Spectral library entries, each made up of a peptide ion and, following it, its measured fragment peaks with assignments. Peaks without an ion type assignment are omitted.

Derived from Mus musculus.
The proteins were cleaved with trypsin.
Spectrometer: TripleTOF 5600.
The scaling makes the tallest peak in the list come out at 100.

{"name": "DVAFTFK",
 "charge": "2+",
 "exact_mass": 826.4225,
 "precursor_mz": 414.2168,
 "data": [[395.223, 19, "y3"], [542.289, 17, "y4"], [595.315, 4, "y5-H2O"], [613.332, 100, "y5"]]}
Confidence in the match: 0.98

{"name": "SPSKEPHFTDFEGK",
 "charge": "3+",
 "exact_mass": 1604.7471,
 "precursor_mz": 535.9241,
 "data": [[120.079, 19, "imm. F"], [129.101, 80, "y1-H2O"], [130.087, 6, "y1-NH3"], [147.113, 12, "y1"], [157.097, 17, "a2"], [185.091, 11, "b2"], [204.135, 33, "y2"], [244.131, 10, "a3"], [254.117, 7, "b3-H2O"], [272.126, 6, "b3"], [313.190, 7, "int PSK"], [315.168, 12, "y3-H2O"], [333.176, 6, "y3"], [345.177, 14, "int SKE"], [364.151, 12, "int FTD"], [442.229, 6, "int PSKE"], [480.245, 27, "y4"], [506.913, 29, "y13³⁺"], [529.260, 52, "b5"], [529.922, 15, "prec-H2O³⁺"], [594.765, 8, "y10-H2O²⁺"], [595.273, 13, "y5"], [598.258, 13, "int PHFTD"], [637.301, 7, "b11²⁺"], [678.313, 7, "y6-H2O"], [696.319, 49, "y6"], [711.343, 38, "y12²⁺"], [745.333, 8, "int PHFTDF"], [763.373, 35, "b7"], [825.377, 6, "y7-H2O"], [843.383, 55, "y7"], [882.445, 15, "a8"], [910.443, 11, "b8"], [980.447, 13, "y8"], [1077.504, 100, "y9"], [1126.524, 15, "b10"], [1206.554, 12, "y10"], [1334.638, 12, "y11"], [1402.627, 23, "b12"], [1518.727, 7, "y13"]]}
Confidence in the match: 0.99

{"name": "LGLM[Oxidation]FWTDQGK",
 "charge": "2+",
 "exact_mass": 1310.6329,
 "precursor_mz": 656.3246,
 "data": [[315.162, 33, "y3-NH3"], [332.188, 22, "y3"], [431.231, 78, "b4"], [548.269, 34, "y5"], [571.277, 34, "y9²⁺"], [734.338, 88, "y6"], [863.392, 37, "y7-H2O"], [881.410, 82, "y7"], [1028.450, 100, "y8"], [1141.531, 66, "y9"], [1198.546, 33, "y10"]]}
Confidence in the match: 0.99

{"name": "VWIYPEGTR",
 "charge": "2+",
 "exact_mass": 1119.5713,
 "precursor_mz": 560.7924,
 "data": [[258.164, 21, "a2"], [286.160, 57, "b2"], [333.185, 5, "y3"], [399.242, 14, "b3"], [722.352, 81, "y6"], [835.437, 100, "y7"], [1021.505, 17, "y8"]]}
Confidence in the match: 0.99